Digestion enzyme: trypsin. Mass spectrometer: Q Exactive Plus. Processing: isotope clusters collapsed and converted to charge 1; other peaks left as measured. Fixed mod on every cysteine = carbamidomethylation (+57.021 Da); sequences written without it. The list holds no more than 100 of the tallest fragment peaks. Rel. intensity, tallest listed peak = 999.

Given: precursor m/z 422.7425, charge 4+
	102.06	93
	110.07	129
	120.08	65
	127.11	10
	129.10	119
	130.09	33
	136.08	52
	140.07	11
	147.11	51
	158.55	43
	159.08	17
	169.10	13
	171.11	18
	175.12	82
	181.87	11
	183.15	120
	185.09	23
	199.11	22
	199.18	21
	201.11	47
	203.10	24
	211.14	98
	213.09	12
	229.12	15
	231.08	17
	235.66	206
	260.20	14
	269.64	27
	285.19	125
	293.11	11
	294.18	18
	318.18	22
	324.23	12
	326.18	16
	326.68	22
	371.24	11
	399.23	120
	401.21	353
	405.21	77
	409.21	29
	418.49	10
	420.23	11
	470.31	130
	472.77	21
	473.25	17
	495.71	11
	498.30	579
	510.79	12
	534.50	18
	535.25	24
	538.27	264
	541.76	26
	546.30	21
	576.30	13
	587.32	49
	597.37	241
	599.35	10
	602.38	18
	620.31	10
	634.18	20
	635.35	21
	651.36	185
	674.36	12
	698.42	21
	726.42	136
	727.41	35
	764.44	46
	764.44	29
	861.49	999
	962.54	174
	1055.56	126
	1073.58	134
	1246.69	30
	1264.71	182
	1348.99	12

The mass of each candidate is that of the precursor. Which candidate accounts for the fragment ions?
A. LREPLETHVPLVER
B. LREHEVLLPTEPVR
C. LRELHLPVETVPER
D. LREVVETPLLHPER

Candidate D: LREVVETPLLHPER.

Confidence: very strong, 99%
Fragment matches: 861.49 = y7, 498.30 = b4, 401.21 = y3, 538.27 = y4, 597.37 = b5, 651.36 = y5, 962.54 = y8, 726.42 = b6, 1073.58 = y9-H2O, 470.31 = a4, 110.07 = H immonium, 183.15 = int. PL-CO, 399.23 = b3, 211.14 = int. PL, 102.06 = E immonium, 175.12 = y1, 201.11 = y3^2, 764.44 = y6, 269.64 = y4^2, 199.11 = int. TP, 472.77 = y8-H2O^2, 546.30 = y9^2, 698.42 = a6, 171.11 = int. TP-CO, 326.18 = y5^2, 229.12 = int. EV, 510.79 = b9-NH3^2, 324.23 = int. PLL, 371.24 = a3, 418.49 = prec-NH3^4